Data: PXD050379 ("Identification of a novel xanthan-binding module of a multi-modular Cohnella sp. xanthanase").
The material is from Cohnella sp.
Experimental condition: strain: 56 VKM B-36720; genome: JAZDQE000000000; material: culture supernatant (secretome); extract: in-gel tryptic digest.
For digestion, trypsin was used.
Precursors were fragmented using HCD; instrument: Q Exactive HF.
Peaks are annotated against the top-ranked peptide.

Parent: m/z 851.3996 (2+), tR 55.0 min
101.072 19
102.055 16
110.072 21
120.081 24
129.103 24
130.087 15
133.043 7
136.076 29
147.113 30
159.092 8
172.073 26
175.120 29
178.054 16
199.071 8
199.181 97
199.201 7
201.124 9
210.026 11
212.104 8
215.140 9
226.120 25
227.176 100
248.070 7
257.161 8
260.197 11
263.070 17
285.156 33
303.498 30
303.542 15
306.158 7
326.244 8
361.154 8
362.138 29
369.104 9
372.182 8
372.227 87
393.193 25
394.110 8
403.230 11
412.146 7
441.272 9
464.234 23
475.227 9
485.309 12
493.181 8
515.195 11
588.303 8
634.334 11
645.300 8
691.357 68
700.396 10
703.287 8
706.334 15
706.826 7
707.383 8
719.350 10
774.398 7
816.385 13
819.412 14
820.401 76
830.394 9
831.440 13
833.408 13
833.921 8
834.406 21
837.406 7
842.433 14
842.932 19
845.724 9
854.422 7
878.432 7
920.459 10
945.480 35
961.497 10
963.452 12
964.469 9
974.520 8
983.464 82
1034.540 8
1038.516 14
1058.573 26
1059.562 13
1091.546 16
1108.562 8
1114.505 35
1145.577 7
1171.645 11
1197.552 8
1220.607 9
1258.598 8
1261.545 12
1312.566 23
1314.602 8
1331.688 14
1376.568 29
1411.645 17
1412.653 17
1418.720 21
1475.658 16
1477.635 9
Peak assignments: 175.120: y1, 306.158: y2, 393.193: y3, 464.234: y4, 634.334: y6, 691.357: y7, 820.401: y8, 983.464: y9, 1114.505: y10, 1261.545: y11, 1376.568: y12, 227.176: b2, 326.244: b3, 441.272: b4, 588.303: b5, 719.350: b6, 1312.566: y12-CH4SO, 1411.645: y13-CH4SO, 199.181: a2, 819.412: p-CH4SO^2+, 362.138: VDM(+15.99) internal, 394.110: DM(+15.99)M internal, 493.181: VDM(+15.99)M internal, 102.055: Imm-E, 136.076: Imm-Y, 1412.653: y13-CH4SO isotope
Proposed peptides:
- LIVDM(+15.99)MYEGGLASMR [0.90]
Calculated mass: 1700.7936 Da
Bond coverage: 12 of 14
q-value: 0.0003
Protein: Ketol-acid reductoisomerase (NADP(+)) (ilvC, A0ABT6TK08)
Residues: 234-248
Neutral mass: 1700.785 Da
Residues whose order the peaks leave open: G10-L11